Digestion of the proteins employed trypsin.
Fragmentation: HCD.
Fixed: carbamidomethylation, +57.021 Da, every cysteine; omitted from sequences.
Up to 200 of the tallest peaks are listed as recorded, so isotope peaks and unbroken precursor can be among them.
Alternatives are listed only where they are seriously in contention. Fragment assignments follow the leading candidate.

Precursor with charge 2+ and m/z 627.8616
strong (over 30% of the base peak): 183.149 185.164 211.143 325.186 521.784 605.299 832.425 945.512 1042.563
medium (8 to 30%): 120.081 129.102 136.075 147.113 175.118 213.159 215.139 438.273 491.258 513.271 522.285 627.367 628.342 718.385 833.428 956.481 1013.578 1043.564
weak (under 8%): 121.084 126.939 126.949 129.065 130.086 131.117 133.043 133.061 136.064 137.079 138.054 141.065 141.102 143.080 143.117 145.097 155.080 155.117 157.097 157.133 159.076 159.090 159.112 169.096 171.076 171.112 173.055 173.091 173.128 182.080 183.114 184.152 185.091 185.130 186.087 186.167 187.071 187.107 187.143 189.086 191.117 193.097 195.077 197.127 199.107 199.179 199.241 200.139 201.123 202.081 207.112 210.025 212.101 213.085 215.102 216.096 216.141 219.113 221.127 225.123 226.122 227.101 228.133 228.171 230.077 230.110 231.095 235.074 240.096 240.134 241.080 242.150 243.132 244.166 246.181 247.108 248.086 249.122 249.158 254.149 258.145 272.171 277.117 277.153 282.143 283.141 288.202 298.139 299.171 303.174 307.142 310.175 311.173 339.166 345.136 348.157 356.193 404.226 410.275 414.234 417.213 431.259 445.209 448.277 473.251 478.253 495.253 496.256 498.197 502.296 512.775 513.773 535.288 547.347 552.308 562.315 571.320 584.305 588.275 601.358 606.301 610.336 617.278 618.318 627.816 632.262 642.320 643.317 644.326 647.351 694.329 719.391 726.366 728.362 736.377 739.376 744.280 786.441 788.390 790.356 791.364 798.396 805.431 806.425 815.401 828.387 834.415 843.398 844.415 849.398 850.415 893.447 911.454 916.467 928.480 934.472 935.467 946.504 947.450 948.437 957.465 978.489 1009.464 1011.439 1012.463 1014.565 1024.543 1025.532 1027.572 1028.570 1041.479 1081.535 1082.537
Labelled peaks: 175.118: y1 | 303.174: y2 | 404.226: y3 | 491.258: y4 | 605.299: y5 | 718.385: y6 | 832.425: y7 | 945.512: y8 | 1042.563: y9 | 521.784: y9++ | 571.320: y10++ | 213.159: b2 | 588.275: y5-NH3 | 815.401: y7-NH3 | 928.480: y8-NH3 | 1024.543: y9-H2O | 1025.532: y9-NH3 | 512.775: y9-H2O++ | 513.271: y9-NH3++ | 562.315: y10-H2O++ | 185.164: a2 | 171.076: internal ST-H2O | 183.149: internal PL-CO | 189.086: internal ST | 197.127: internal VP | 200.139: internal LN-CO | 202.081: internal NS | 211.143: internal PL | 228.133: internal LN | 325.186: internal PLN | 438.273: internal PLNI | 184.152: internal PL-CO isotope | 186.167: a2 isotope | 513.773: y9-NH3++ isotope | 522.285: y9++ isotope | 606.301: y5 isotope | 719.391: y6 isotope | 833.428: y7 isotope | 1043.564: y9 isotope
Peptide: LVPLNINSTQR, probability 99%
Mods: none | Chemical formula: C54H95N17O17 | Theoretical neutral mass: 1253.7092 Da | Intensity explained: 60% | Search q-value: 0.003 | Neutral mass: 1253.709 Da